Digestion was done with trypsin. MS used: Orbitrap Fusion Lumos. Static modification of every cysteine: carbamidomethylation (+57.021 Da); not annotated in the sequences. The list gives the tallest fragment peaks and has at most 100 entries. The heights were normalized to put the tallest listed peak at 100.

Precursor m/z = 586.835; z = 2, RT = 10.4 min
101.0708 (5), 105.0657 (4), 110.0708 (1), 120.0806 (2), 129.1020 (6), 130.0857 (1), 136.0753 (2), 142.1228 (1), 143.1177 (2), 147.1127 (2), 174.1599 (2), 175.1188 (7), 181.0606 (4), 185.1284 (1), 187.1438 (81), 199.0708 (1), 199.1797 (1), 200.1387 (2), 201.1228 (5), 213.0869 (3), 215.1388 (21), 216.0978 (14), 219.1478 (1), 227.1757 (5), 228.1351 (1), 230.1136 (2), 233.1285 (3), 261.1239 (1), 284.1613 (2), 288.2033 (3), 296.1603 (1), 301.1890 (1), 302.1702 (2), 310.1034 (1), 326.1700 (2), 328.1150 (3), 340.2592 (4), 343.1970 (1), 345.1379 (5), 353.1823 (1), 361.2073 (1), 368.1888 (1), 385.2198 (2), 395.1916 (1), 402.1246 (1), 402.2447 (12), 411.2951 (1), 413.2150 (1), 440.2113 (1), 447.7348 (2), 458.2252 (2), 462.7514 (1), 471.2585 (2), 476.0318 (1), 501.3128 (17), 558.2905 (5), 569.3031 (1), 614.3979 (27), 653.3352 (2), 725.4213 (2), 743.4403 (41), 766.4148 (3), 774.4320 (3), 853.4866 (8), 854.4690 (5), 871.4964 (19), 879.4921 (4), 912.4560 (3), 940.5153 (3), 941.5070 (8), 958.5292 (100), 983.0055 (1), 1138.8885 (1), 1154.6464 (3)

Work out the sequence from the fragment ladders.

Charge 2+ and m/z 586.835 put the neutral mass of the precursor at 1171.655 Da.

y fragments, read from the C-terminus, starting with one water and one proton (19.018):
y1 175.1188: +156.1010 = R
y2 288.2033: +113.0845 = L/I
y3 402.2447: +114.0414 = N
y4 501.3128: +99.0681 = V
y5 614.3979: +113.0851 = L/I
y6 743.4403: +129.0424 = E
y7 871.4964: +128.0561 = Q
y8 958.5292: +87.0328 = S
Gap from the last y ion to MH+: 214.13 = possibly L/I + T (order not shown)

Reading from the N-terminal end, the b series starts at a proton (1.007):
b2 215.1388: +214.1315 = possibly L/I + T (order not shown)
b3 302.1702: +87.0314 = S

Putting the steps together: [214.1315 Da]SQELVNLR. This is not a full sequence. L is written for L/I.

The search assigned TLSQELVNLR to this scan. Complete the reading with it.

Gap 214.1315 -> TL (214.132)
Peptide mass: 1171.656 Da (calculated).

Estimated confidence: high
Fragment assignments: 101.0708 (immonium Q), 175.1188 (y1), 187.1438 (a2), 200.1387 (internal-NL-28), 201.1228 (internal-LS), 215.1388 (b2), 216.0978 (internal-SQ), 228.1351 (internal-NL), 284.1613 (b3-18), 288.2033 (y2), 302.1702 (b3), 345.1379 (internal-SQE), 385.2198 (y3-17), 402.2447 (y3), 458.2252 (internal-LSQE), 471.2585 (y8-17(2+)), 501.3128 (y4), 614.3979 (y5), 743.4403 (y6), 853.4866 (y7-18), 854.4690 (y7-17), 871.4964 (y7), 940.5153 (y8-18), 941.5070 (y8-17), 958.5292 (y8)